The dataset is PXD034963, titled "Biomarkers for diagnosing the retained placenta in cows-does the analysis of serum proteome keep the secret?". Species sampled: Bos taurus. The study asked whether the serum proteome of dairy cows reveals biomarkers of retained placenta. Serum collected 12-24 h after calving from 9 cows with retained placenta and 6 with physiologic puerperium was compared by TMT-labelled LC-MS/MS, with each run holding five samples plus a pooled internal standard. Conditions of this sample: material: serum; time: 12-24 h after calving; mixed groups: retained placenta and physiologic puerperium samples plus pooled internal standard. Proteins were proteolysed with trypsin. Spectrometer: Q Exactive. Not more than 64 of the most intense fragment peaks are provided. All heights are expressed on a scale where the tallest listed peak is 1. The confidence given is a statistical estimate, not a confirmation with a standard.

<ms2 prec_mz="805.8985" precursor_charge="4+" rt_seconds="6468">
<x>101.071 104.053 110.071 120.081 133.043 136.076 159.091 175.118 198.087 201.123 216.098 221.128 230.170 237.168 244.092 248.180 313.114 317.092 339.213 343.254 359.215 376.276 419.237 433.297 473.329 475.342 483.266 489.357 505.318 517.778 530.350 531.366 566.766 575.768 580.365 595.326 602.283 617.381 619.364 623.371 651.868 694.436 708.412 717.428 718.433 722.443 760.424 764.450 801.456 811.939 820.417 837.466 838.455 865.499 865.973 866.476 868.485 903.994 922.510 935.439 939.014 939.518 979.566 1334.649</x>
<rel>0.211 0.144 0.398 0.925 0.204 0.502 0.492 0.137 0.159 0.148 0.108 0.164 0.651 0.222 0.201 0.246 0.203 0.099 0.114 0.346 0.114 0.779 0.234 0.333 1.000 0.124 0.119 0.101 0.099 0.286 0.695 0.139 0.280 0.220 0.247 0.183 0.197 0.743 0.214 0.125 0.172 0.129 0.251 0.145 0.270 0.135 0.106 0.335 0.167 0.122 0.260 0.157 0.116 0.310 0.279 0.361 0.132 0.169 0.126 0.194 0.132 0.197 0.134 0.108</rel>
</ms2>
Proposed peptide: [TMT6plex]-LPS[Phospho]NVDQSALSC[Carbamidomethyl]SLSADGMLTFSGPK[TMT6plex]
Confidence: fairly high
Molecular formula: C129[13C]8H225N32[15N]2O48PS2; Calculated mass: 3219.5599 Da; Error: +1.6 ppm; Explained intensity: 47%; Bonds covered: 10 of 25; Protein: Alpha-crystallin A chain (CRYAA, P02470); Organism: Bos taurus; Precursor neutral mass: 3219.565 Da; Stretches of unproven order: P2-V5, Q7-L10, S11-L20
Peak assignments: 376.276 is y1 +K[TMT6plex]; 473.329 is y2 +P; 237.168 is y2 2+; 530.350 is y3 +G; 617.381 is y4 +S; 764.450 is y5 +F; 865.499 is y6 +T; 343.254 is b1 +[TMT6plex]-L; 820.417 is b5; 935.439 is b6 +D; 1334.649 is b10; 623.371 is b4-H3PO4; 722.443 is b5-H3PO4; 837.466 is b6-H3PO4; 244.092 is int. ADG; 101.071 is imm Q; 104.053 is imm M; 120.081 is imm F; 133.043 is imm C(cam); 230.170 is intact tag